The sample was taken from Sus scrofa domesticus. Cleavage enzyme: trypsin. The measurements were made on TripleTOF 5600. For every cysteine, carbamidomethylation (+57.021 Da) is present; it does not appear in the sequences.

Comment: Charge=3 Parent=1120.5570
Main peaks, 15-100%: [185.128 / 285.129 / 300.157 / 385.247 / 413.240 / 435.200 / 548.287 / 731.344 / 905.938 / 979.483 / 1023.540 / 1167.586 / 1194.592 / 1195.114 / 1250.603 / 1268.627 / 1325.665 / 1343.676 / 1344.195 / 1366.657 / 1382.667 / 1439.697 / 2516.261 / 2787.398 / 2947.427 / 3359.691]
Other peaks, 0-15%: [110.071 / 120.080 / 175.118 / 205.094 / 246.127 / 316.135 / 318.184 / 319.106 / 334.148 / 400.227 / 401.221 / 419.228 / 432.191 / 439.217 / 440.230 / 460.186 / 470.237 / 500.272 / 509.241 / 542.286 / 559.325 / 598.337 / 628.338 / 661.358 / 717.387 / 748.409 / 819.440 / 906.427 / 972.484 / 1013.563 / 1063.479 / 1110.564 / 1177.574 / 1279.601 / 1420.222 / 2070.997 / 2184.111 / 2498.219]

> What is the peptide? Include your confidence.
LADLCTGLQGFLIFHSFGGGTGSGFASLLMER
Conf.: very high, 99%

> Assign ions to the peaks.
110.071 is Imm-H, 120.080 is Imm-F, 175.118 is y1, 185.128 is b2, 300.157 is b3, 318.184 is int(GFL), 319.106 is int(CTG), 385.247 is a4, 401.221 is y7-H2O++, 413.240 is b4, 419.228 is int(FASL), 432.191 is int(LCTG), 435.200 is y3, 460.186 is int(ADLC), 548.287 is y4, 661.358 is y5, 731.344 is b7, 748.409 is y6, 819.440 is y7, 905.938 is y18++, 972.484 is b9, 979.483 is y19++, 1023.540 is y9, 1110.564 is y10, 1167.586 is y11, 1194.592 is y23++, 1250.603 is y12-H2O, 1268.627 is y12, 1325.665 is y13, 1343.676 is y26++, 1382.667 is y14, 1439.697 is y15, 2070.997 is y20, 2184.111 is y21, 2498.219 is y24-H2O, 2516.261 is y24, 2787.398 is y27, 2947.427 is y28

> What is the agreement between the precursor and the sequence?
A theoretical m/z of 1120.5566 puts the error at +0.4 ppm.

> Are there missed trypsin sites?
None were missed.

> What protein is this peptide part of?
Tubulin alpha chain (LOC100155138, A0A5G2R278), residues 148 to 179; it is shared, with other genes numbering 6.

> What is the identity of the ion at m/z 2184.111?
Identity of m/z 2184.111: y21 - the last 21 residues (LIFHSFGGGTGSGFASLLMER), charge 1+.